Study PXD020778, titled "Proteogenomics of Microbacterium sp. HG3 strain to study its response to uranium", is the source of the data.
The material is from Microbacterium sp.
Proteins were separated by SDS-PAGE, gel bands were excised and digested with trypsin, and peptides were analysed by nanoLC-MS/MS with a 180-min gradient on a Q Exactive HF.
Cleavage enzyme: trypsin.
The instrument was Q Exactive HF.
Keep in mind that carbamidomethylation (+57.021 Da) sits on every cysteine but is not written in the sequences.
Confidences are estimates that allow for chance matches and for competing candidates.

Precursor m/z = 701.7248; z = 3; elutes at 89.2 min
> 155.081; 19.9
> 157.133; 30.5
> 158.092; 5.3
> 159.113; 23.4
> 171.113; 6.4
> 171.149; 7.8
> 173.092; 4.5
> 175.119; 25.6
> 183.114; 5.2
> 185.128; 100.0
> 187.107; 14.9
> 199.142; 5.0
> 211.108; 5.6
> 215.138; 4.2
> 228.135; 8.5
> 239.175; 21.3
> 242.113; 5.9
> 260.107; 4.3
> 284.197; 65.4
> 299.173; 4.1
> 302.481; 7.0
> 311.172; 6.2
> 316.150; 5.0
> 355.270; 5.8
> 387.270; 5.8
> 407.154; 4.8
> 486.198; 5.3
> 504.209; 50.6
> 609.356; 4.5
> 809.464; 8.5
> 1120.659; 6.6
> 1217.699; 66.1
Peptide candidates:
- IAVVPGSFDPPTLGHLDVIR (confidence 90%)
Modifications: none; Elemental formula: C97H155N25O27; Calculated monoisotopic mass: 2102.1524 Da; Precursor mass error: +0.1 ppm; Matched intensity: 75%; Bond coverage: 7 of 19; Neutral mass: 2102.153 Da; Residues the ladder does not order: I1-A2, V4-D9, P11-L13, G14-D17, V18-I19
Fragment assignments:
  185.128 b2
  1217.699 y11
  284.197 b3
  504.209 internal PGSFD
  157.133 a2
  175.119 y1
  155.081 internal PG
  809.464 y7
  1120.659 y10
  171.113 internal AV
  242.113 internal PGS
  387.270 y3
  158.092 y1-NH3
  407.154 internal GSFD
  609.356 y11++
  215.138 internal TL